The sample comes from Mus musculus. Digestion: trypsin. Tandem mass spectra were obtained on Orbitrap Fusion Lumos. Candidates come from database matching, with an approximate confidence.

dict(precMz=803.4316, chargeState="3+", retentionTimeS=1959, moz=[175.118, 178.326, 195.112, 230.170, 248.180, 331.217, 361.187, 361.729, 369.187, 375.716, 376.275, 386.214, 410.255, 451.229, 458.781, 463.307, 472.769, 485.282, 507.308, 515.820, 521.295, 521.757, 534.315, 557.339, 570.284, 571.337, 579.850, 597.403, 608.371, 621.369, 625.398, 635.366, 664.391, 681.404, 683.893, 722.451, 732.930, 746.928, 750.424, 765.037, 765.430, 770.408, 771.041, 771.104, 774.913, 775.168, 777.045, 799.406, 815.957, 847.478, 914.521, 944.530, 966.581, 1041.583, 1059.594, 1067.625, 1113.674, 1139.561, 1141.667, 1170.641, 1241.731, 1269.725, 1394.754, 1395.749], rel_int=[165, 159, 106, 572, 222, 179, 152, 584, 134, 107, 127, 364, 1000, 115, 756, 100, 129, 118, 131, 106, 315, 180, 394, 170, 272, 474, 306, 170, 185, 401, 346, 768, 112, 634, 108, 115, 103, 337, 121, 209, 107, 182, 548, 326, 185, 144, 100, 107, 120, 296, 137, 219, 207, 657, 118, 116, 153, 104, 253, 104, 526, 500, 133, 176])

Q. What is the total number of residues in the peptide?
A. Its length is 20 residues.

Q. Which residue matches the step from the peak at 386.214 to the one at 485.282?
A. Delta = 99.068; match: valine (V) (residue mass 99.068).

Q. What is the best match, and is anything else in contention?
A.
1) (+229.16)-RAPAPPPPQQPPPS(+79.97)PVVPNR (0.99)

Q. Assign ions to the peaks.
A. 175.118 y1, 195.112 int. PP, 230.170 whole tag, 361.729 b5^2+, 369.187 y3-NH3, 375.716 y7-H3PO4^2+, 386.214 y3, 410.255 b6^2+, 451.229 int. PPQQ, 458.781 b7^2+, 472.769 y9-H3PO4^2+, 485.282 y4, 507.308 b8^2+, 521.295 y10-H3PO4^2+, 521.757 y9^2+, 570.284 y10^2+, 571.337 b9^2+, 597.403 a4, 608.371 b4-NH3, 625.398 b4, 635.366 b10^2+, 681.404 y6, 683.893 b11^2+, 722.451 b5, 750.424 y7-H3PO4, 847.478 y8-H3PO4, 944.530 y9-H3PO4, 1041.583 y10-H3PO4, 1113.674 a9, 1139.561 y10, 1141.667 b9, 1241.731 a10, 1269.725 b10, 1394.754 y13-H3PO4, 1395.749 y13-H3PO4 isotope

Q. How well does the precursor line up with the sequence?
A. Compared with the calculated m/z (803.4316), the error amounts to 0.0 ppm.

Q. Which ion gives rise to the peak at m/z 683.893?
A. m/z 683.893 is identified as b11^2+, representing the first 11 residues (RAPAPPPPQQP), charge 2+.

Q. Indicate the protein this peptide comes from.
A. Protein cordon-bleu (Cobl, Q5NBX1), residues 359 to 378.

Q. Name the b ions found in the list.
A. b4, b5, b6, b7, b8, b9, b10 and b11.